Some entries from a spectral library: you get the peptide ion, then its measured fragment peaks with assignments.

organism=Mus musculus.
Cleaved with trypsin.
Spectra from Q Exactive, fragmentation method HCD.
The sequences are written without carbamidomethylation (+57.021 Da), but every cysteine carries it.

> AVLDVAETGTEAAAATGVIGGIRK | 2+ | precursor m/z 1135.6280
163.537 7
169.097 7
171.113 19 b2
204.087 17
213.161 8 internal-VL
228.857 15
284.197 9 b3
303.215 17 y2
312.231 8
328.187 9 internal-VLD
353.181 7
385.209 8
399.224 57 b4
470.307 8
473.324 8 y4
498.294 37 b5
524.312 7
530.343 46 y5
569.330 20 b6
599.307 9
643.427 38 y6
698.372 17 b7
799.402 11
799.521 23 y8
851.466 7 y18 2+
856.441 7 b9
868.523 21
872.418 10
886.978 19 y19 2+
900.566 37 y9
936.513 44 y20 2+
939.479 8 b10-H2O
943.814 26
944.144 23
944.478 31
956.462 9
957.493 18 b10
971.613 35 y10
994.037 10 y21 2+
1042.657 41 y11
1050.569 27 y22 2+
1068.520 22 b11-H2O
1099.610 23
1113.683 45 y12
1117.594 8
1126.622 65 p-H2O 2+
1157.587 9 b12
1184.719 64 y13
1228.646 18
1281.648 7 b14-H2O
1299.684 48
1313.764 29 y14
1317.640 6
1318.621 7
1371.663 8
1398.792 16
1414.822 33 y15
1415.777 9
1454.721 7
1471.830 100 y16
1572.874 91 y17
1701.916 50 y18
1772.949 68 y19
1872.045 7 y20
Certainty: 0.99

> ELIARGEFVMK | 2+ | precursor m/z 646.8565
101.071 11
104.053 34 M immonium
110.072 9
120.081 22 F immonium
129.103 57 y1-H2O
130.087 42 y1-NH3
136.076 54
147.113 81 y1
157.097 14
167.082 20
171.077 9
175.119 22
183.113 9
185.092 45
189.087 13
201.124 14
215.140 21 a2
217.082 18
243.135 16 b2
260.143 11 y2-H2O
265.119 52
278.154 78 y2
280.166 31
293.114 53
298.177 28
383.156 17
387.722 12
496.241 11
506.784 18
536.290 9
538.784 100
546.304 40
582.335 13 y10 2+
584.354 27
591.328 9
596.324 12
598.840 8
604.836 29
613.342 12
630.321 10
637.848 48 p-H2O 2+
649.359 14
715.393 39
755.409 9
769.423 21 b7
774.437 49
776.404 22
779.391 87
828.475 10
889.468 23
892.476 27
915.508 11
916.492 45 b8
937.494 8 y8
965.509 10
979.508 25
987.563 28 a9
1002.549 32
1012.555 10
1015.559 76 b9
1050.584 9 y9
1076.560 14
1118.601 15 a10
1146.600 38 b10
Certainty: 0.99